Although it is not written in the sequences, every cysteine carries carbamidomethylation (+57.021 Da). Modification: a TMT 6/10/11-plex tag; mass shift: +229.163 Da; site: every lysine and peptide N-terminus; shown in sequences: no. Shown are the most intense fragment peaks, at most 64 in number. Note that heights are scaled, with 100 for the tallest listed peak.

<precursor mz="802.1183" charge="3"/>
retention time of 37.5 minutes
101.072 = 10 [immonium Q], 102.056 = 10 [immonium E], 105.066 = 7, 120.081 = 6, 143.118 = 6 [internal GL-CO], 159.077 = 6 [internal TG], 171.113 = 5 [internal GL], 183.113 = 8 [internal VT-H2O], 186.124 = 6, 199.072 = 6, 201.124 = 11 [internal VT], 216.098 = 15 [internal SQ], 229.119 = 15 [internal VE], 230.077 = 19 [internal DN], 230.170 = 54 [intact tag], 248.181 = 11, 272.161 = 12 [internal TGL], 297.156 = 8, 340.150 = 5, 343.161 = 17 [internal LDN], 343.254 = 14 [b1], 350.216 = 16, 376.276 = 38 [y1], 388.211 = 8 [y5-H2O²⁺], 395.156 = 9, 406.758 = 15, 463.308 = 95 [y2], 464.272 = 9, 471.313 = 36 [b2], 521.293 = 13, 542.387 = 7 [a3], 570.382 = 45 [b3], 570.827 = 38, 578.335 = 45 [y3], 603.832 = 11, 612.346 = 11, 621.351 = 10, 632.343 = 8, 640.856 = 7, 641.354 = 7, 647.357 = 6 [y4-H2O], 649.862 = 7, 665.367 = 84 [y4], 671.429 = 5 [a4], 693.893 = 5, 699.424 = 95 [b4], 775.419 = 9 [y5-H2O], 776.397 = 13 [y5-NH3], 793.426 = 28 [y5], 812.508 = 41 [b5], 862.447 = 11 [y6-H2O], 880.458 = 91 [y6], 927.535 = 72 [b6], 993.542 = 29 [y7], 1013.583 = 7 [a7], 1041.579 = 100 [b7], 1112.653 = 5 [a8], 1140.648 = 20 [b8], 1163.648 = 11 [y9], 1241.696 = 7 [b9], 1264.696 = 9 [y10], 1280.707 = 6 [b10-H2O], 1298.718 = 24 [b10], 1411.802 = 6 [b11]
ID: LQVELDNVTGLLSQSDSK
Chance of being right: 99%
Other possibilities: none found
Chemical formula: C98[13C]8H180N24[15N]2O36; Calculated monoisotopic mass: 2403.3263 Da; Precursor mass error: +2.8 ppm; Backbone bonds with an ion: 17 of 17; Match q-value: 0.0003; Protein: Myosin-9 (MYH9, P35579); Position in protein: 1278-1295; Organism: Homo sapiens; Measured neutral mass: 2403.333 Da

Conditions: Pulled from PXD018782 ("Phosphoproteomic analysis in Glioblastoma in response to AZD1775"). Taxonomy: Homo sapiens. Proteins were subjected to digestion with trypsin. The fragmentation method was HCD.